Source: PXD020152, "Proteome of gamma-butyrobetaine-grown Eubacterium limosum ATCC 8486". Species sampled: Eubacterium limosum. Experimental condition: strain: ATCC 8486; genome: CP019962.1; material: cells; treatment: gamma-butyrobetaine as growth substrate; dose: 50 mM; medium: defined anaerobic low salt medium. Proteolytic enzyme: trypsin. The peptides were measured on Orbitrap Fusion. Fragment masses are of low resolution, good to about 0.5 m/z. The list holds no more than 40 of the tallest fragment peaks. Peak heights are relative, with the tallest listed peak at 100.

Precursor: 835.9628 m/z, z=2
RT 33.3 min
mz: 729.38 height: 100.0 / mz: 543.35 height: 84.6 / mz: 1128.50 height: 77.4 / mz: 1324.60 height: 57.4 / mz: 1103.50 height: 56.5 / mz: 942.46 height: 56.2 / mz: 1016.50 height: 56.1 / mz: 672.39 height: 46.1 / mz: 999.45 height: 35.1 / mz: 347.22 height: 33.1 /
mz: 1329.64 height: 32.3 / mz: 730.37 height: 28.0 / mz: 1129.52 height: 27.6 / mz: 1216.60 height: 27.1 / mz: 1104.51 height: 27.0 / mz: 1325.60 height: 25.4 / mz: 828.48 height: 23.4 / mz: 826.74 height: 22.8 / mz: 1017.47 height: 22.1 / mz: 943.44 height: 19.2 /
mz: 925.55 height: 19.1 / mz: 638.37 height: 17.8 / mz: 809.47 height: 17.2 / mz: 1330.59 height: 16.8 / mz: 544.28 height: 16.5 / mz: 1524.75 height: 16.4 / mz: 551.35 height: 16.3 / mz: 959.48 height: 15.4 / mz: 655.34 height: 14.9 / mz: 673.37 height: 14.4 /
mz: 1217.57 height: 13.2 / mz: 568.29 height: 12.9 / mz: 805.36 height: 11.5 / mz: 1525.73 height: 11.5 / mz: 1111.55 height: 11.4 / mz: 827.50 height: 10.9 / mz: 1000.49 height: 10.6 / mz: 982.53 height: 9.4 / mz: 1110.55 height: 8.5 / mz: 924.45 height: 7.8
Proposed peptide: NAGVLLSGMVGEPVSIK
Probability: 99%
PTMs: none
Monoisotopic mass: 1669.9073 Da
Matched intensity: 95%
Bond coverage: 11 of 16
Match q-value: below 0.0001
Order not fixed by the main ion series: N1-V4, P13-V14, S15-I16
Identified fragments:
347.22 y3+
543.35 y5+
544.28 y5+ isotope
551.35 b6-NH3+
568.29 b6+
638.37 b7-NH3+
655.34 b7+
672.39 y6+
673.37 y6+ isotope
729.38 y7+
730.37 y7+ isotope
826.74 p-H2O++
828.48 y8+
924.45 b10-H2O+
942.46 b10+
943.44 b10+ isotope
959.48 y9+
982.53 b11-NH3+
999.45 b11+
1000.49 b11+ isotope
1016.50 y10+
1017.47 y10+ isotope
1103.50 y11+
1104.51 y11+ isotope
1110.55 b12-H2O+
1111.55 b12-NH3+
1128.50 b12+
1129.52 b12+ isotope
1216.60 y12+
1217.57 y12+ isotope
1324.60 b14+
1325.60 b14+ isotope
1329.64 y13+
1330.59 y13+ isotope
1524.75 b16+
1525.73 b16+ isotope